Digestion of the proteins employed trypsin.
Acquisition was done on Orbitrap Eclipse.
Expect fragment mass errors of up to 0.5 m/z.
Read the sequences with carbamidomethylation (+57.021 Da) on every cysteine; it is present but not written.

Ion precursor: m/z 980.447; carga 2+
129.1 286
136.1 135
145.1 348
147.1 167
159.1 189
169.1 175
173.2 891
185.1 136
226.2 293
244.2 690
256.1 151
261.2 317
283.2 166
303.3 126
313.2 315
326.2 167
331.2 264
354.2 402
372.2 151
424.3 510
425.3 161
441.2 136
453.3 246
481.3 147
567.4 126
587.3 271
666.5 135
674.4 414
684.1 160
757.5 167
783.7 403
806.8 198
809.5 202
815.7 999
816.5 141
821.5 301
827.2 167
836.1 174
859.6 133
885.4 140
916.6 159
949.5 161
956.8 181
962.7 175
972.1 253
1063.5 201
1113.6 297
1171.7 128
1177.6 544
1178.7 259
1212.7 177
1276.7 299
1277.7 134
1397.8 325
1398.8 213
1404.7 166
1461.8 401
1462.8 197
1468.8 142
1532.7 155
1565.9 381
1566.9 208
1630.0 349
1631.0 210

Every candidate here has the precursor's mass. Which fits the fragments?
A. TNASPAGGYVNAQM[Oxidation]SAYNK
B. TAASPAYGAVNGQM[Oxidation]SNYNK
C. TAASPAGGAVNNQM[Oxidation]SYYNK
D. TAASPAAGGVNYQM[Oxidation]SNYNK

Choose C, TAASPAGGAVNNQM[Oxidation]SYYNK.

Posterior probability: 99%
Annotation:
y1	147.1
y2	261.2
y3	424.3
y4	587.3
y5	674.4
y6	821.5
y7	949.5
y8	1063.5
y9	1177.6
y10	1276.7
y12	1404.7
y13	1461.8
y14	1532.7
y15	1630.0
y15++	815.7
b2	173.2
b3	244.2
b4	331.2
b10	783.7
y1-H2O	129.1
b3-H2O	226.2
b4-H2O	313.2
b6-H2O	481.3
b9-H2O	666.5
a2	145.1
a4	303.3
imm(Y)	136.1
y3 13C	425.3
y9 13C	1178.7
y10 13C	1277.7
y13 13C	1462.8
y15 13C	1631.0